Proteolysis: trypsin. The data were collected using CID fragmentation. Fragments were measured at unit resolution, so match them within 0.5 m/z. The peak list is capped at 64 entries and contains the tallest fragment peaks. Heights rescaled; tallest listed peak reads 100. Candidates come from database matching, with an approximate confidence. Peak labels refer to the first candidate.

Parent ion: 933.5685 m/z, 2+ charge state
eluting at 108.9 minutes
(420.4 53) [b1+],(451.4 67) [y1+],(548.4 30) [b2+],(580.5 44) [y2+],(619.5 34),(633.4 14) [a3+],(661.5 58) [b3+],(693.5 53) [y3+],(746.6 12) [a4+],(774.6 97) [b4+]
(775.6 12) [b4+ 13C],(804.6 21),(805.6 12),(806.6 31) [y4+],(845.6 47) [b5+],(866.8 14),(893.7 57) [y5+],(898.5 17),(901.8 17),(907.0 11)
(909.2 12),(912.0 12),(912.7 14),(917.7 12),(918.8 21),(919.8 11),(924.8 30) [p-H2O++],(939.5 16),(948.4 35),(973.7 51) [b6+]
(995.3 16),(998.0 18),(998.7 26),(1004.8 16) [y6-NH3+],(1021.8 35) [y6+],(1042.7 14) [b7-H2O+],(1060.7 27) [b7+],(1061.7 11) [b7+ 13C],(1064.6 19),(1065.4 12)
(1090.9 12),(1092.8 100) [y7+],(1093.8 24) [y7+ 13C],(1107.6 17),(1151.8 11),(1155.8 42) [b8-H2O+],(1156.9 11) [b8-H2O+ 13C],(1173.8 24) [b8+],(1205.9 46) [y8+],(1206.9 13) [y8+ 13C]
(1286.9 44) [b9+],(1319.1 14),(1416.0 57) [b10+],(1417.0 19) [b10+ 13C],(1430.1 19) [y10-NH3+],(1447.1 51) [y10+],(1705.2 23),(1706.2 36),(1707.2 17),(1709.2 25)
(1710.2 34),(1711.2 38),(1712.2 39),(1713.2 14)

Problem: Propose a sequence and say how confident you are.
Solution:
- (tmtpro)-DQLIAQSLLEK(tmtpro) (confidence 99%)

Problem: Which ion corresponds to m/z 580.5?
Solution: Peak m/z 580.5 -> y2+: the last 2 residues (EK), charge 1+.

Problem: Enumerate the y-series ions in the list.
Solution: y1, y2, y3, y4, y5, y6, y7, y8 and y10.

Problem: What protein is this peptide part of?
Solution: Rho guanine nucleotide exchange factor 18 (ARHGEF18, Q6ZSZ5), residues 824 to 834.